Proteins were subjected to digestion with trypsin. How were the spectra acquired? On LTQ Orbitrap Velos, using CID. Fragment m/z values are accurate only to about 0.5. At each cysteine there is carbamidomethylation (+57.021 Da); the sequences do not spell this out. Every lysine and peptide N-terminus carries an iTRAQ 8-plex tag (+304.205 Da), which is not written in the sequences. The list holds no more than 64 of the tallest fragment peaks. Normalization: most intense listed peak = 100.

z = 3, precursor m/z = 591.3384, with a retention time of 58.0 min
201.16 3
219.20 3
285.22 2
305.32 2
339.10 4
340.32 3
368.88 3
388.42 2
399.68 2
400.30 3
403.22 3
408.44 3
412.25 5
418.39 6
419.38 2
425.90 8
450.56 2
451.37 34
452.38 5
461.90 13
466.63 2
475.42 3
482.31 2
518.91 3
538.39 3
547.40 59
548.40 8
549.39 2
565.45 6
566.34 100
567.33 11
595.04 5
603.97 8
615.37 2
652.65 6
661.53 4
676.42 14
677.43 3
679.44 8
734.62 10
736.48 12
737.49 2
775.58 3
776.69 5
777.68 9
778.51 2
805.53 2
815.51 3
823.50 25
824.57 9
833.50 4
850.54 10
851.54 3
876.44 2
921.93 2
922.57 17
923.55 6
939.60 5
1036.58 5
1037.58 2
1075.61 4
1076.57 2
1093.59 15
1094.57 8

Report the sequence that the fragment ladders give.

The 3+ precursor ion, m/z 591.3384, has neutral mass 1770.993 Da.

y ladder from the C-terminus, baseline water + proton = 19.018:
y1 451.37: +432.35 = K(+304.21)
y2 566.34: +114.97 = D
y3 679.44: +113.10 = L/I
y4 736.48: +57.04 = G
y5 850.54: +114.06 = N
Step from the final y ion to the whole peptide (MH+): 921.46 = residues not identified by this step

In the b series, reading runs from the N-terminus and begins at a proton (1.007):
b1 418.39: +417.38 = L/I with the terminal +304.21
b3 676.42: +258.03 = tentatively E + E
b4 823.50: +147.08 = F
b5 922.57: +99.07 = V
b6 1036.58: +114.01 = N
b7 1093.59: +57.01 = G
From the last b ion to the whole peptide (MH+, less water): 660.40 = residues not identified by this step

So far the sequence reads L[258.03 Da]FVNGLDK, with masses in place of the unread parts. Any L could be I.

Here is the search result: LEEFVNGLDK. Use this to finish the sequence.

258.03: EE, 258.085 by calculation
Calculated mass 1770.998 Da; observed 1770.993 Da.

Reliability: 0.99
Ion assignments:
ion	m/z
y2	566.34
b2 or b7 2+	547.40
y1	451.37
b4	823.50
b5	922.57
b7	1093.59
b3	676.42
b5 2+	461.90
y4	736.48
y2 13C	567.33
y5	850.54
b4 13C	824.57
y5 2+	425.90
y3	679.44
b7 13C	1094.57
b8 2+	603.97
b5 13C	923.55
b1	418.39
y1 13C	452.38
b6	1036.58
y5-NH3	833.50
b7-H2O	1075.61
b6 2+	518.91
b7-H2O 2+	538.39
b3 13C	677.43
y4 2+	368.88
y6 2+	475.42
y5 13C	851.54
y4 13C	737.49
b1 13C	419.38
b6 13C	1037.58